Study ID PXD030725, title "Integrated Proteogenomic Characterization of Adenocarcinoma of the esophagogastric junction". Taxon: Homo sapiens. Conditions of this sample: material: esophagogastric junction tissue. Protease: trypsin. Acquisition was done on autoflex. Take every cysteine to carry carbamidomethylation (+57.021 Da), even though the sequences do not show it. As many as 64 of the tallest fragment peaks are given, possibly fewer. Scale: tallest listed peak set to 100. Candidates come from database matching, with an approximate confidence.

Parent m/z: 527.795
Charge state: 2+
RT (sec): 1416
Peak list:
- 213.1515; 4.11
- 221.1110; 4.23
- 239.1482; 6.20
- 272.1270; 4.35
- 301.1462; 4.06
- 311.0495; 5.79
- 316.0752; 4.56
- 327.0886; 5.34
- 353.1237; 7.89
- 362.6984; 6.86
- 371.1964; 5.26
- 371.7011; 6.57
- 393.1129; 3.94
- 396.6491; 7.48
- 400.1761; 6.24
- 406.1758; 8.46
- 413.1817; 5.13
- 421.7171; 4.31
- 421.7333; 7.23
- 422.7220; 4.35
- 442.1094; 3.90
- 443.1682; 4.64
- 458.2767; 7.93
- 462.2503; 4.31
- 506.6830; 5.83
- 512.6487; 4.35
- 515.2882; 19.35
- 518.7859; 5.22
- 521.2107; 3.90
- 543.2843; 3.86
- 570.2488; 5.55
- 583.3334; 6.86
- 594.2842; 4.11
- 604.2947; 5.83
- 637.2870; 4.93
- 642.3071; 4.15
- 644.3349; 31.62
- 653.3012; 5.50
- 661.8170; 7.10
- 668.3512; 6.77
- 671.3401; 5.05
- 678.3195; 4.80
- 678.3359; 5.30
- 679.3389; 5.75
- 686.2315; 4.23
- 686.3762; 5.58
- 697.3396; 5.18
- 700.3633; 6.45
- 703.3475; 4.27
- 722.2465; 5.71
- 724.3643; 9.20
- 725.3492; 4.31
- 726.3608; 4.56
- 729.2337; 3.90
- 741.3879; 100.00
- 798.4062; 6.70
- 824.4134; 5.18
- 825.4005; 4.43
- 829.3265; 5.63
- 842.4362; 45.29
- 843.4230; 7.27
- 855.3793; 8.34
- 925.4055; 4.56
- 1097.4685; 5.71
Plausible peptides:
* LVTPEGSPVR (0.99)
Modifications: none
Formula: C46H79N13O15
Bond coverage: 5 of 9
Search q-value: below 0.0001
Source protein: Mitogen-activated protein kinase kinase kinase kinase 1 (MAP4K1, Q92918)
Location: 731-740
Protein's organism: Homo sapiens
Measured neutral mass: 1053.575 Da
Order not fixed by the main ion series: L1-V2, S7-R10
Peak labels: y7^2+ 371.1964, y8^2+ 421.7171, y4 458.2767, y9-H2O^2+ 462.2503, y5 515.2882, precursor-H2O^2+ 518.7859, y6 644.3349, y7-NH3 724.3643, y7 741.3879, y8-H2O 824.4134, y8-NH3 825.4005, y8 842.4362